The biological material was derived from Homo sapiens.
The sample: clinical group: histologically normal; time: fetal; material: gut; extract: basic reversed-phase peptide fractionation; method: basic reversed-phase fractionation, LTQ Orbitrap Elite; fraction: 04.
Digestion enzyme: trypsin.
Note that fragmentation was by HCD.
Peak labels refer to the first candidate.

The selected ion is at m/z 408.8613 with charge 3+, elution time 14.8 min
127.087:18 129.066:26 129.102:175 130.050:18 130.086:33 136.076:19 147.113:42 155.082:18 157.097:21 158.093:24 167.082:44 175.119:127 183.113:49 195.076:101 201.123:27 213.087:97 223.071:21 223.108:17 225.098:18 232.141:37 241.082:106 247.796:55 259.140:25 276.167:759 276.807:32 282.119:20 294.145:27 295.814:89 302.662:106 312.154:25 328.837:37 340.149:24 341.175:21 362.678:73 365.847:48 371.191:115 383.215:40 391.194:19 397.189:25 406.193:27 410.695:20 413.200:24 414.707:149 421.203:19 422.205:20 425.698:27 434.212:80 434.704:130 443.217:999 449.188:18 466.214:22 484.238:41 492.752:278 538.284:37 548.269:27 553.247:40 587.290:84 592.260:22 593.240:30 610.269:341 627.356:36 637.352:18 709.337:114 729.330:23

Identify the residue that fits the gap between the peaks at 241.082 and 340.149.
The match is valine (V): gap 99.067, residue mass 99.068.

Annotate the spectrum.
y8²⁺ = 443.22, y2 = 276.17, y9²⁺ = 492.75, internal VG-CO = 129.10, y7²⁺ = 414.71, y8-NH3²⁺ = 434.70, y1 = 175.12, y6²⁺ = 371.19, y5²⁺ = 302.66, b2 = 241.08, a2 = 213.09, y8³⁺ = 295.81, y5-NH3 = 587.29, y8-H2O²⁺ = 434.21, y6-NH3²⁺ = 362.68, y9-NH3²⁺ = 484.24, y9³⁺ = 328.84, y7-NH3²⁺ = 406.19, y5-NH3²⁺ = 294.15, y10-H2O²⁺ = 548.27, y2-NH3 = 259.14, a3 = 312.15, b3 = 340.15, y1-NH3 = 158.09, internal HGRD = 466.21, internal VG = 157.10, b2-H2O = 223.07, internal GSH = 282.12, y3 = 391.19, internal SH = 225.10

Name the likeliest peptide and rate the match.
[Gln->pyro-Glu]-QEVGSHGRDTR
Match probability: 0.99
Alternative assignments: none